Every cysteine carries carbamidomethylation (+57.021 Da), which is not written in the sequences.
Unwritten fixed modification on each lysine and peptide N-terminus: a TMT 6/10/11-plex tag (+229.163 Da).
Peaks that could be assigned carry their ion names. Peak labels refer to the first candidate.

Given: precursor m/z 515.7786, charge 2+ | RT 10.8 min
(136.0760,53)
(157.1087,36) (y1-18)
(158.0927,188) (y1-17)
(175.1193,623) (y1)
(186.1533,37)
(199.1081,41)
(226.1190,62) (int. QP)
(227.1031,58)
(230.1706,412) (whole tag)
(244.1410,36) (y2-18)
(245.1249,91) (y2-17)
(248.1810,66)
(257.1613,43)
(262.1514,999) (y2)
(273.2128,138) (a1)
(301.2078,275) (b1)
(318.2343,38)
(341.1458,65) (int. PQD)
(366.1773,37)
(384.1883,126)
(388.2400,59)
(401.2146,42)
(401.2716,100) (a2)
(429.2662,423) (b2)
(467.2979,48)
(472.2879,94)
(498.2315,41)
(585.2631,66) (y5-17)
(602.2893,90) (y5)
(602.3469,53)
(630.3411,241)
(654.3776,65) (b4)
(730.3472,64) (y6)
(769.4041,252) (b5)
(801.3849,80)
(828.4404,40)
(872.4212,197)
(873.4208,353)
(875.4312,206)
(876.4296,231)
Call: AQPQDSR 0.99
PTMs: only the fixed ones
Formula: C39[13C]4H72N13[15N]O15
Calculated mass: 1029.5406 Da
Precursor error: +2.0 ppm
Intensity explained: 65%
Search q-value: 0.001
Order not shown by the fragments: P3-Q4

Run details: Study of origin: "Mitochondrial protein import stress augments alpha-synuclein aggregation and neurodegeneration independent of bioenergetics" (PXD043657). Species of origin: Mus musculus. Triton X-100 insoluble spinal cord fraction, EasyPep trypsin/Lys-C digestion, TMT labelling, pooled, high-pH reversed-phase fractionation into 8 fractions, 135 min nanoLC gradient, Orbitrap Fusion Lumos, MS2 at 50k resolution. The sample: material: spinal cord, Triton X-100 insoluble fraction; extract: 0.5% Triton X-100 insoluble fraction. For digestion, trypsin was used. Instrument | Orbitrap Fusion Lumos.